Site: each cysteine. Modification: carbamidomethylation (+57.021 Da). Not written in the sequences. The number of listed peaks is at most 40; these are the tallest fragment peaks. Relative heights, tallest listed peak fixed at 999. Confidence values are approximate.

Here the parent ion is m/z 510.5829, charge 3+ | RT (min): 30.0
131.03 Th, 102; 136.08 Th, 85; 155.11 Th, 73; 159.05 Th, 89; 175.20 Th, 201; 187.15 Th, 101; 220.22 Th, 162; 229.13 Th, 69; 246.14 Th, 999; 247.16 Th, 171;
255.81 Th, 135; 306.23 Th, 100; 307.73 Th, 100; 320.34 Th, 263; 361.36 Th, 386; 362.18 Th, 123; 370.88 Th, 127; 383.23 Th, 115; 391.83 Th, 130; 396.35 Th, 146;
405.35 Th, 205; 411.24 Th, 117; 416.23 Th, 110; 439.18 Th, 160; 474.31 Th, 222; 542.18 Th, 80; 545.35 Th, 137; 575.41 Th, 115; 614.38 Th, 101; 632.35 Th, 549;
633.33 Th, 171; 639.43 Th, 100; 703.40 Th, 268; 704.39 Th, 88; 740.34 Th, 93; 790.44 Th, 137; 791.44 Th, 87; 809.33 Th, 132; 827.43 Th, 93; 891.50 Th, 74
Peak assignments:
y1	175.20
y2	246.14
y3	361.36
y4	474.31
y5	575.41
y6	632.35
y7	703.40
y8	790.44
y9	891.50
b2	155.11
b4	439.18
b4++	220.22
b5++	255.81
b6	639.43
b6++	320.34
b7	740.34
b7++	370.88
b8	827.43
y2-NH3	229.13
y6-H2O	614.38
b8-H2O++	405.35
a4	411.24
y3 M+1	362.18
y6 M+1	633.33
y7 M+1	704.39
y8 M+1	791.44
Best candidate: PGFHAETSAGTIDAR (confident, 99%)
Elemental formula: C65H100N20O23
Monoisotopic mass: 1528.7270 Da
Precursor mass error: -0.1 ppm
Cleavages seen: 12 of 14
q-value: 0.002
Protein match: Flavin-containing monooxygenase FMO (MSMEI_1641, I7FGZ2)

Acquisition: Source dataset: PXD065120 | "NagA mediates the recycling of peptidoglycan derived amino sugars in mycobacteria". This sample is of Mycolicibacterium smegmatis origin. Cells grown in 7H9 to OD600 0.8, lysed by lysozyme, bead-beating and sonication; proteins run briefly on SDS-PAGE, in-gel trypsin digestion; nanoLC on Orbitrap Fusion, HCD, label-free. Sample details: material: whole cells; medium: Middlebrook 7H9; time: mid-exponential phase (OD600 0.8); genotype: wild type. Enzyme used for proteolysis: trypsin. Analysis was carried out on Orbitrap Fusion. Low-resolution MS/MS; allow 0.5 m/z on fragment masses.